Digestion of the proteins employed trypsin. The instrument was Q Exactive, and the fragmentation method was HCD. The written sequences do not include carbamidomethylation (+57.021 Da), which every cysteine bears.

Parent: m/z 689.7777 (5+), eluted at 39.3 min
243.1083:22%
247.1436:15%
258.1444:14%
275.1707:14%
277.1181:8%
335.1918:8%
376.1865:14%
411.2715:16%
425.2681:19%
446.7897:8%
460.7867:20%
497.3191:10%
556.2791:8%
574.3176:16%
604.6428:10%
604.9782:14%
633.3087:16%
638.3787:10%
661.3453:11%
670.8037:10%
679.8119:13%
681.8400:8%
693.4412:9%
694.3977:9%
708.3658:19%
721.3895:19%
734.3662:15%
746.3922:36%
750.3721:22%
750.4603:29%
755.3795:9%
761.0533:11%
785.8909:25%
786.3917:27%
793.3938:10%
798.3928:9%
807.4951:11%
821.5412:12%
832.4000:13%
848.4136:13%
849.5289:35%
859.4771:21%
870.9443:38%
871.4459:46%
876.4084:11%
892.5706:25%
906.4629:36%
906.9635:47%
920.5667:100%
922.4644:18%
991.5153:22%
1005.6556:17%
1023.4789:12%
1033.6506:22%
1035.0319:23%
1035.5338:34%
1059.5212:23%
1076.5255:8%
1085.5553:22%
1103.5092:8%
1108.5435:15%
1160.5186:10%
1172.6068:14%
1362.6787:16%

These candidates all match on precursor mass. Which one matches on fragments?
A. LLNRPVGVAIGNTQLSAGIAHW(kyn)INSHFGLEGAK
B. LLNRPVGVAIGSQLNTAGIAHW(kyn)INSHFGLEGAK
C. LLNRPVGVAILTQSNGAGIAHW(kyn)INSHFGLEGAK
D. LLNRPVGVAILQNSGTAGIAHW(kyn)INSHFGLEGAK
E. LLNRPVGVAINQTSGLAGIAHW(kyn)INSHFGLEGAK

Answer: E

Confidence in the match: fairly high, 90%
Labelled peaks:
  243.11 int. NQ
  258.14 y3-NH3
  275.17 y3
  425.27 b8 2+
  460.79 b9 2+
  497.32 b4
  574.32 y6
  604.64 y17 3+
  604.98 y17 3+ isotope
  638.38 b12 2+
  661.35 y19 3+
  681.84 y12 2+
  693.44 b6
  721.39 y7
  750.37 y13 2+
  750.46 b7
  785.89 y14 2+
  786.39 y14 2+ isotope
  849.53 b8
  870.94 y16 2+
  871.45 y16 2+ isotope
  892.57 a9
  906.46 y17 2+
  906.96 y17 2+ isotope
  920.57 b9
  991.52 y19 2+
  1005.66 a10
  1033.65 b10
  1035.03 y20 2+
  1035.53 y20 2+ isotope
  1059.52 y10
  1085.56 y21 2+
  1172.61 y11
  1362.68 y12